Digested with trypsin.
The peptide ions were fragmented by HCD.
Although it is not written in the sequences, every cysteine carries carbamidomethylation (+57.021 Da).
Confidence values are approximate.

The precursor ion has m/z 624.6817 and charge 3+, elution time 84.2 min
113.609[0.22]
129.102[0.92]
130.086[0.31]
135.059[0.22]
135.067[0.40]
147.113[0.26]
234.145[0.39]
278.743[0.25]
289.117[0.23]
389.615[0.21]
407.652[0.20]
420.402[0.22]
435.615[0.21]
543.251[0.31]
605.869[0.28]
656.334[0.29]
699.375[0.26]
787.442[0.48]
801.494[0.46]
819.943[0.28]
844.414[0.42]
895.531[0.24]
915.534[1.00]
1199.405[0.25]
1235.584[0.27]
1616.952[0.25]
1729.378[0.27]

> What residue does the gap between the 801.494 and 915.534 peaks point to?
The difference is 114.040, which corresponds to asparagine (N), residue mass 114.043.

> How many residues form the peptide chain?
Its length is 17 residues.

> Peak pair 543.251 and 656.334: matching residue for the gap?
The spacing of 113.083 matches leucine or isoleucine (L/I), whose residue mass is 113.084.

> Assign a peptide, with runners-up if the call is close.
DAERAISTLNGLRLQSK (99%)

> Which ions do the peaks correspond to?
y(1)-H2O at 129.102, y(1)-NH3 at 130.086, y(1) at 147.113, y(2) at 234.145, b(5) at 543.251, b(6) at 656.334, b(13)(2+) at 699.375, y(7) at 801.494, b(15)(2+) at 819.943, b(8) at 844.414, y(8) at 915.534

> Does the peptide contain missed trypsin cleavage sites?
2 missed, following R4 and R13.